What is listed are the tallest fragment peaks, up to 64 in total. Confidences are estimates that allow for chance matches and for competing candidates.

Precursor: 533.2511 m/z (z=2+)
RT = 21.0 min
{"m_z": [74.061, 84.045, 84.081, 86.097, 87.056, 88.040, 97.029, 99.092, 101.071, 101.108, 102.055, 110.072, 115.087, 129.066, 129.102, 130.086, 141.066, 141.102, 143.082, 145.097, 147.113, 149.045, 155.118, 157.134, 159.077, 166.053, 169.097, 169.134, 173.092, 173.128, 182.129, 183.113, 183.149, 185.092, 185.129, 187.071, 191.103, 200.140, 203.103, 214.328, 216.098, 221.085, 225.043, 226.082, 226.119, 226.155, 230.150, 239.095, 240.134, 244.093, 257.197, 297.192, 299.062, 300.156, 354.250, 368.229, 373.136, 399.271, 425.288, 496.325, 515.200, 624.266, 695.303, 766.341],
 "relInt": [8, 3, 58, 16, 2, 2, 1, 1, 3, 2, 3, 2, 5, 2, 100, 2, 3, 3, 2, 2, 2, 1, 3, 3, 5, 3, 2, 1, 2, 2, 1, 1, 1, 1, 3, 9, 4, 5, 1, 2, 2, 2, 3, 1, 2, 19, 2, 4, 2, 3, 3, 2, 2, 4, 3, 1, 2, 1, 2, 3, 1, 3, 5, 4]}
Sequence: GELAANKSEM(+15.99)
P(correct): 90%
Mods: oxidation on M10 | Precursor mass error: +6.4 ppm | Share of listed intensity explained: 33% | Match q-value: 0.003 | Taxon: Homo sapiens | Residues the ladder does not order: G1-E2, N6-E9
Fragment matches: 84.08 = immonium K-NH3; 86.10 = immonium L/I; 187.07 = b2; 159.08 = a2; 695.30 = y6; 300.16 = b3; 766.34 = y7; 102.06 = immonium E; 624.27 = y5; 166.05 = y1; 84.05 = immonium E-H2O; 101.11 = immonium K; 87.06 = immonium N

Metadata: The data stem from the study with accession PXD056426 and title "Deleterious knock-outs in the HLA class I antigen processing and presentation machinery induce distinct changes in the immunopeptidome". This sample is of Homo sapiens origin. Conditions of this sample: strain: HAP1; material: cultured cells; extract: HLA class I immunopeptides (W6/32 immunoprecipitation). The workflow contained no protease digestion step. Instrument used: Q Exactive HF. Fragmentation used: HCD.